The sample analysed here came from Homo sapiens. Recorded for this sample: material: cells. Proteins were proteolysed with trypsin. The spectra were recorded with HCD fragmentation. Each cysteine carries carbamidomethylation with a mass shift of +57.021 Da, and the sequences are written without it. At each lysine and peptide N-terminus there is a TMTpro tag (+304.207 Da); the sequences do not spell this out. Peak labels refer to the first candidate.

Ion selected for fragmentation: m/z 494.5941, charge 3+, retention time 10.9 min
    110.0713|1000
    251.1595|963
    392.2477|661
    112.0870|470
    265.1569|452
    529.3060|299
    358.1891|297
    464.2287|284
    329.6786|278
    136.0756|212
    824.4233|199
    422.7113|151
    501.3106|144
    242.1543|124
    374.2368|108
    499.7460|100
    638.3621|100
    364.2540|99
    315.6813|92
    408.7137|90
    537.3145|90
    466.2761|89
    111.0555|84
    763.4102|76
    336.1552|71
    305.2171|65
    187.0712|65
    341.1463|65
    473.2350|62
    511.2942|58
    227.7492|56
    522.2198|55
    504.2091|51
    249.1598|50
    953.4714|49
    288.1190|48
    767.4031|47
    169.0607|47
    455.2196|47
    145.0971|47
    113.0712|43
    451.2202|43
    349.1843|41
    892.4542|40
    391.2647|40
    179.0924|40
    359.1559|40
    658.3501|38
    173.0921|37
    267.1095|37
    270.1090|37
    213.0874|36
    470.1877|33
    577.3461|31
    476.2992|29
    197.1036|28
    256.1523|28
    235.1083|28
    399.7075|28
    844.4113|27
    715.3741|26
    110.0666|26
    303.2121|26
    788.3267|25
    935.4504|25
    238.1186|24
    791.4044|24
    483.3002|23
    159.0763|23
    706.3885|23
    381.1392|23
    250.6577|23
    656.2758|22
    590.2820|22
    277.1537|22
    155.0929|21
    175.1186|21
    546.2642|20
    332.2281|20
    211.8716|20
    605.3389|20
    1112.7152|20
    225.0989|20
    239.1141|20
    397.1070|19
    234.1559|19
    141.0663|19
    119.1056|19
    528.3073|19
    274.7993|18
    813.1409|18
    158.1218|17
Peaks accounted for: none
Likeliest peptide: not identified